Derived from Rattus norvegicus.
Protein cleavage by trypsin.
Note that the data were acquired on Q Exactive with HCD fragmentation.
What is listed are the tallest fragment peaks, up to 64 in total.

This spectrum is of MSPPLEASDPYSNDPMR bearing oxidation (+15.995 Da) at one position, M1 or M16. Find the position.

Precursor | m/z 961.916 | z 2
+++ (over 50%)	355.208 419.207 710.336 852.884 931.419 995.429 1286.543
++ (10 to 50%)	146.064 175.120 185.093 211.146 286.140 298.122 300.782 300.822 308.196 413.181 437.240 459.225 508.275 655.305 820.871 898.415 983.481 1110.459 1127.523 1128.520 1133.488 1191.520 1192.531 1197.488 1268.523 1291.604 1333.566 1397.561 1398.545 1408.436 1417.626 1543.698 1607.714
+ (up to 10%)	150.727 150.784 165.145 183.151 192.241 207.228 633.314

The ion evidence from y3 at 419.207, y15^2+ at 852.884 and y8 at 995.429 matches a modified M16 and not a modification on M1. The location is M16: MSPPLEASDPYSNDPM(ox)R.

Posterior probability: 0.99
Assignments: 175.120 [y1], 419.207 [y3], 995.429 [y8], 1110.459 [y9], 1197.488 [y10], 1268.523 [y11], 1397.561 [y12], 1607.714 [y14], 852.884 [y15^2+], 413.181 [b4], 655.305 [b6], 355.208 [y3-CH4SO], 1133.488 [y10-CH4SO], 1333.566 [y12-CH4SO], 1543.698 [y14-CH4SO], 298.122 [b3-H2O], 308.196 [PPL internal], 437.240 [PPLE internal], 508.275 [PPLEA internal]